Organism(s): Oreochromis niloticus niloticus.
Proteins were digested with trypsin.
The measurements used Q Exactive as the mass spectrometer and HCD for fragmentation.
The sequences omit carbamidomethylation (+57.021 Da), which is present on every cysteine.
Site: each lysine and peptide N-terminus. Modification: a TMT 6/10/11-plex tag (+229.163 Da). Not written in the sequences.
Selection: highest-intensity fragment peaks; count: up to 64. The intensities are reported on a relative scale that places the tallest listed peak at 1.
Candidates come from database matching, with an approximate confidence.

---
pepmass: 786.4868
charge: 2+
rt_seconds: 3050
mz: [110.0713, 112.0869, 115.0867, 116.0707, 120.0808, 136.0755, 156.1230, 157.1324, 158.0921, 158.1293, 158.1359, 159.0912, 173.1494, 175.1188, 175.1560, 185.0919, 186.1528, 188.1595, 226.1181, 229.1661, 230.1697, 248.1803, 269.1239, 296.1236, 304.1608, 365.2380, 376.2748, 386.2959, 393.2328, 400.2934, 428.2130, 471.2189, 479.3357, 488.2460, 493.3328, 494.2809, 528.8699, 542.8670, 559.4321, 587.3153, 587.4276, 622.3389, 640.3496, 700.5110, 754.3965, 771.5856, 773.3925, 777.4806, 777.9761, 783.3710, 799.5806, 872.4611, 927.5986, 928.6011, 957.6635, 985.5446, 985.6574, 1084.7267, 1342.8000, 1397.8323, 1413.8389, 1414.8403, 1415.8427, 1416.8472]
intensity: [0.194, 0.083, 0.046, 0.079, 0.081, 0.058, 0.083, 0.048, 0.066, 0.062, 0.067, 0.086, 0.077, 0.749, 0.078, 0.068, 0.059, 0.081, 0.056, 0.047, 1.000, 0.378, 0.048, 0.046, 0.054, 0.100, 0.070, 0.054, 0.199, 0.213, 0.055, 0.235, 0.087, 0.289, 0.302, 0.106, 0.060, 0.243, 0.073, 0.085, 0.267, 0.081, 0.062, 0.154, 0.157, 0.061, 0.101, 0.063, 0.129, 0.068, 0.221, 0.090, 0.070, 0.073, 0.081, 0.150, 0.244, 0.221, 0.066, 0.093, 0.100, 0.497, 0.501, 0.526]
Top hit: KLVWVPSER
How sure: 0.99
Could also be: n/a
Modified residues: only the fixed ones; Measured neutral mass: 1570.959 Da; Order not shown by the fragments: P6-S7
Annotated peaks:
112.0869	imm R-17
158.0921	y1-17
159.0912	imm W
175.1188	y1
230.1697	cleaved tag
304.1608	y2
471.2189	y4-17
488.2460	y4
493.3328	b4(2+)
542.8670	b5(2+)
559.4321	a1
587.3153	y5
587.4276	b1
700.5110	b2
771.5856	a3
773.3925	y6
777.4806	p-18(2+)
777.9761	p-17(2+)
799.5806	b3
872.4611	y7
957.6635	a4
985.5446	y8
985.6574	b4
1084.7267	b5